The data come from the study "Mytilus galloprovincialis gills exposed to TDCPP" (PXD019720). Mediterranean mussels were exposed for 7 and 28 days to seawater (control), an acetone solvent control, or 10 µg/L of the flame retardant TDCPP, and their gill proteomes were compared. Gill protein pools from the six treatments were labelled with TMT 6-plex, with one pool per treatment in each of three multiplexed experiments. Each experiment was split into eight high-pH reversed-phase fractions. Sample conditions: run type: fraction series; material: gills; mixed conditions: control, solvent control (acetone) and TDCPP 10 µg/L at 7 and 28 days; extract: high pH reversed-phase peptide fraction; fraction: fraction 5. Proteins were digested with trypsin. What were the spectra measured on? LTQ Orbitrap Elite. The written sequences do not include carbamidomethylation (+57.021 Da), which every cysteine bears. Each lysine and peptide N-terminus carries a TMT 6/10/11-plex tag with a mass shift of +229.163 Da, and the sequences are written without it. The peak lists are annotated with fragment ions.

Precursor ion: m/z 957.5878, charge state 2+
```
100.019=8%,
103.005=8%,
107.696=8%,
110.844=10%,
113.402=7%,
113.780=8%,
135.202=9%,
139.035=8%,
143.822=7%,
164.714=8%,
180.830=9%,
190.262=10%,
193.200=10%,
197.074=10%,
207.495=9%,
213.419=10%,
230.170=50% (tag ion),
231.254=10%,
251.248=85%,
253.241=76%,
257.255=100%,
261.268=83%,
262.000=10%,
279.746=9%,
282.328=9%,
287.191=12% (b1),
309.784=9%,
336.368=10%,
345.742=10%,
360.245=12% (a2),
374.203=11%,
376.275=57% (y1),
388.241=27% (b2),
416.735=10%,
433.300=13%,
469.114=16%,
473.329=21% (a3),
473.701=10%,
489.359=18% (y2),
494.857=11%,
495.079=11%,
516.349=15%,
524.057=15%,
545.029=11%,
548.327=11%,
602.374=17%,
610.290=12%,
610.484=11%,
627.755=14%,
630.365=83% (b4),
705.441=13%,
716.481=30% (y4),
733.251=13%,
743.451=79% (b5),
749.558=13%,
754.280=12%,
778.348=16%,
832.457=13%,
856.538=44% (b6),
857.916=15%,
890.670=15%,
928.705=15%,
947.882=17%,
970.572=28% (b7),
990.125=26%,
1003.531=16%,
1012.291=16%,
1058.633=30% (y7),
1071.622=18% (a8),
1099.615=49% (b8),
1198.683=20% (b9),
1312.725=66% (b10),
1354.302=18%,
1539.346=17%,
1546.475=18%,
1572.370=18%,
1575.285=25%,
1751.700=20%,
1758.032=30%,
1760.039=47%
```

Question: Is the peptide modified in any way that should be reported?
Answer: No.

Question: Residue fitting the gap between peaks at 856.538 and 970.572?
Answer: The peaks are 114.034 apart, matching asparagine (N) with residue mass 114.043.

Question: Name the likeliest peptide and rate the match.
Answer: GTIEILNEVNLIK [0.99]

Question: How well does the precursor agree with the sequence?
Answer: Calc. m/z 957.5874, error +0.4 ppm.

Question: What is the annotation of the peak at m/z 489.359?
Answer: Peak at m/z 489.359, assigned y2: the last 2 residues (IK), charge 1+.

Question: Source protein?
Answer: 60S acidic ribosomal protein P0 (p0, B6ZCB2), residues 150 to 162; the same sequence is also encoded elsewhere (other genes: 1).